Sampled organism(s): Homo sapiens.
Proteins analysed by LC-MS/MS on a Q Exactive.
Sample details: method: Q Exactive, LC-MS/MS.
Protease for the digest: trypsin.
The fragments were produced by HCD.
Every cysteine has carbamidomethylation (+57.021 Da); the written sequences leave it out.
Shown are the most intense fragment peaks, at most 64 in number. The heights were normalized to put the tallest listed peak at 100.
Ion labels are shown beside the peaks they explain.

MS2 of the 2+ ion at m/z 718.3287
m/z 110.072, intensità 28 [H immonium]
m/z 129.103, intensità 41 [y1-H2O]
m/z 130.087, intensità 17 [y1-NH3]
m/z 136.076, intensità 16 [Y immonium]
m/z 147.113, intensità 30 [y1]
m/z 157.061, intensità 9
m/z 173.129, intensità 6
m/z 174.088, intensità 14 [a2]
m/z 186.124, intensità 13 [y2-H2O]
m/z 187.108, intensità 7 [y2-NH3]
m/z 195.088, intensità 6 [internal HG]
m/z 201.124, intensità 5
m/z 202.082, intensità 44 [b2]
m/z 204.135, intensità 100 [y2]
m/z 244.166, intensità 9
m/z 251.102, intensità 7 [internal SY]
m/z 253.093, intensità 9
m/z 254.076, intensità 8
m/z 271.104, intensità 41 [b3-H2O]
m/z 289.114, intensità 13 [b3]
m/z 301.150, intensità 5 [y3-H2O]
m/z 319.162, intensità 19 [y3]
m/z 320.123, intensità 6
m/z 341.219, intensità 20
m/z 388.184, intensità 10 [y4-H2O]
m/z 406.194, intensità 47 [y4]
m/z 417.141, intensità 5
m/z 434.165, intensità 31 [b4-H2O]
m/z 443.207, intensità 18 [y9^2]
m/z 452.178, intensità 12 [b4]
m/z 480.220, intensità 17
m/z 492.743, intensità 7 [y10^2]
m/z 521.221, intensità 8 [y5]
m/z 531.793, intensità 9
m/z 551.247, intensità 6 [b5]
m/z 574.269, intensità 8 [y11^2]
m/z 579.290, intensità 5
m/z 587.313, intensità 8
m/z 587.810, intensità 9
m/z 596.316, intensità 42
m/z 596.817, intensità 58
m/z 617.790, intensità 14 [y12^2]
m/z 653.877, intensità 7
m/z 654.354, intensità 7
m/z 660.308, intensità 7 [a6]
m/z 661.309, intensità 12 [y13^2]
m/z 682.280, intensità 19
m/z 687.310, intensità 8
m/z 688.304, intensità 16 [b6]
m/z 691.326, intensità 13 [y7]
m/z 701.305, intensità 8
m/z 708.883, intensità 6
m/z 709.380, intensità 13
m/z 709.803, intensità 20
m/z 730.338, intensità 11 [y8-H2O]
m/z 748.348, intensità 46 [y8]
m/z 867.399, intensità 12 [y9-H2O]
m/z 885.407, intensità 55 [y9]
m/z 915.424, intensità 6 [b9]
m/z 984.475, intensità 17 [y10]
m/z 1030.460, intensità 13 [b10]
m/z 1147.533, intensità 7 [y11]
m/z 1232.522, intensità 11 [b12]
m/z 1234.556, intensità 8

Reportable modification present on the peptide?
Yes, specifically deamidation on N12.

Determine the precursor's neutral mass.
That works out to 1434.643 Da: (m/z − 1.00728) × 2.

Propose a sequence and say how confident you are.
NSSYVHGGLDSN[Deamidated]GK, very high

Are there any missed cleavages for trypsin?
No.